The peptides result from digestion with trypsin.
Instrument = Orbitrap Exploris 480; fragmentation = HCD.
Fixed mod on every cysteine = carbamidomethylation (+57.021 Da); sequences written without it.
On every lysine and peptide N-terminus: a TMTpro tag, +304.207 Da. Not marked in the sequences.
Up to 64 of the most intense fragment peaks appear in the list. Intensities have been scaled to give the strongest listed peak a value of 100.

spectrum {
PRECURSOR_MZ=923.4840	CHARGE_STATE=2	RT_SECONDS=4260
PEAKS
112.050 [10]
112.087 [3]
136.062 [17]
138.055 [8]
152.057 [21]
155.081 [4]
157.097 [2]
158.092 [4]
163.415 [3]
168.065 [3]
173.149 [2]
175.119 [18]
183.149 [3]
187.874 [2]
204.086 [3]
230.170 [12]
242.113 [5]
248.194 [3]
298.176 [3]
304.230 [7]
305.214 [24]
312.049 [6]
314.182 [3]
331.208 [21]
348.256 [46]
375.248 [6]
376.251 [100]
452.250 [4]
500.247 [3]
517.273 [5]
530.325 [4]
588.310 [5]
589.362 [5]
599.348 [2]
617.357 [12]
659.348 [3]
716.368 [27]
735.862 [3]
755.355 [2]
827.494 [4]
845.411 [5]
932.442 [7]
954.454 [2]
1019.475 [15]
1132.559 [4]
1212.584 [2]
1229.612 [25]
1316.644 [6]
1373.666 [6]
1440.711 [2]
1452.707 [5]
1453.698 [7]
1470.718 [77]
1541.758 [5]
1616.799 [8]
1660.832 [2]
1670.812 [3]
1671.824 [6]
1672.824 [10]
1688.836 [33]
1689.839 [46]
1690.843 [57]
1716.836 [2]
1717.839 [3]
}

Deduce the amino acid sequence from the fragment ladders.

Precursor at m/z 923.4840 and 2+, hence neutral mass 1844.953 Da.

y ladder as read from the C-terminus, with water plus a proton (19.018) as the base:
y1 175.119: +156.101 = R
y ion 331.208: +156.089 = tentatively R, or G + V, order unknown
y ion 517.273: +186.065 = tentatively W, or A + D, or E + G, order unknown
y ion 588.310: +71.037 = A
y ion 659.348: +71.038 = A
y ion 716.368: +57.020 = G
y ion 845.411: +129.043 = E
y ion 932.442: +87.031 = S
y ion 1019.475: +87.033 = S
y ion 1132.559: +113.084 = L/I
y ion 1229.612: +97.053 = P
y ion 1316.644: +87.032 = S
y ion 1373.666: +57.022 = G
y ion 1470.718: +97.052 = P
Delta mass, final y ion to intact peptide (MH+): 375.24 = A with the terminal +304.21

In the b series, reading runs from the N-terminus and begins at a proton (1.007):
b1 376.251: +375.244 = A with the terminal +304.21
b3 530.325: +154.074 = tentatively G + P, order unknown
b4 617.357: +87.032 = S
b6 827.494: +210.137 = tentatively L/I + P, order unknown

These singly charged ions give only part of the sequence: APGSPLSSEGAA<186.065><156.089>R. Read L as L or I.

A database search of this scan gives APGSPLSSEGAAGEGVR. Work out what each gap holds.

GE weighs 186.064, for the gap of 186.065.
GV weighs 156.090, for the gap of 156.089.
Its calculated mass is 1844.955 Da, and the precursor gives 1844.953.

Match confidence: 99%
Peaks accounted for: 376.251 b1 | 1470.718 y16 | 348.256 a1 | 716.368 y8 | 1229.612 y13 | 305.214 cleaved tag | 331.208 y3 | 175.119 y1 | 1019.475 y11 | 617.357 b4 | 1453.698 y16-NH3 | 932.442 y10 | 1373.666 y15 | 1316.644 y14 | 1452.707 y16-H2O | 589.362 a4 | 517.273 y5 | 845.411 y9 | 242.113 int(PGS) | 588.310 y6 | 530.325 b3 | 452.250 int(PGSPL) | 827.494 b6 | 1132.559 y12 | 155.081 int(PG) | 158.092 y1-NH3 | 298.176 int(SPL) | 112.087 imm(R-NH3) | 314.182 y3-NH3 | 659.348 y7 | 735.862 y16(2+) | 500.247 y5-NH3 | 599.348 b4-H2O | 1212.584 y13-NH3 | 157.097 int(GV)